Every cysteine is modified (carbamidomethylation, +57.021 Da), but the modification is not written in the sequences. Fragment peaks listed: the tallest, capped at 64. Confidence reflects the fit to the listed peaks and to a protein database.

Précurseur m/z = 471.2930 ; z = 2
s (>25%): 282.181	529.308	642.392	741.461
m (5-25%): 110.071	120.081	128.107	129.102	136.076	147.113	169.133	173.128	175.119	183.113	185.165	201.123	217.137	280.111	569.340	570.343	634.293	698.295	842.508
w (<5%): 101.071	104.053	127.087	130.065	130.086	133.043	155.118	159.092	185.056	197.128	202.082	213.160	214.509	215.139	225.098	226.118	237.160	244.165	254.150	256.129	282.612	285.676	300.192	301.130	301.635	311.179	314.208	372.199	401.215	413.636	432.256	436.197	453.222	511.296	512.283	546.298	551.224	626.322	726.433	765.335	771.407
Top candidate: VTVLPSAVR
Reliability: 0.99
Not ruled out: none in contention
PTMs: none
Formula: C42H76N12O12
Error: +0.9 ppm
Share of listed intensity explained: 56%
Source protein: Platelet-derived growth factor receptor-like protein (pdgfrl.2.L, A0A1L8G875)
Species: Xenopus laevis
Observed mass: 940.571 Da
Interpreted peaks: y5+ (529.31), y7+ (741.46), b3-H2O+ (282.18), y6+ (642.39), b2+ (201.12), a2+ (173.13), b2-H2O+ (183.11), y1+ (175.12), y8+ (842.51), internal VL-CO (185.17), b3+ (300.19), y5-NH3+ (512.28), y4+ (432.26), y5-H2O+ (511.30), internal PSA (256.13), internal VL (213.16), internal TVL (314.21)

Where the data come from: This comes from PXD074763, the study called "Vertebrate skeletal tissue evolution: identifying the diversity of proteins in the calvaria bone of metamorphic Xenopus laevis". Material from Xenopus laevis was analysed. The study characterises the protein composition of calvaria (frontoparietal) bone from metamorphic Xenopus laevis tadpoles, to compare variation between sister proteins produced by gene duplication. Bone matrix proteins were extracted sequentially with guanidine (E1) and then EDTA (E2) and analysed by shotgun proteomics. For digestion, trypsin was used. The mass spectrometer was Q Exactive HF-X. Processing: isotope clusters collapsed and converted to charge 1; other peaks left as measured.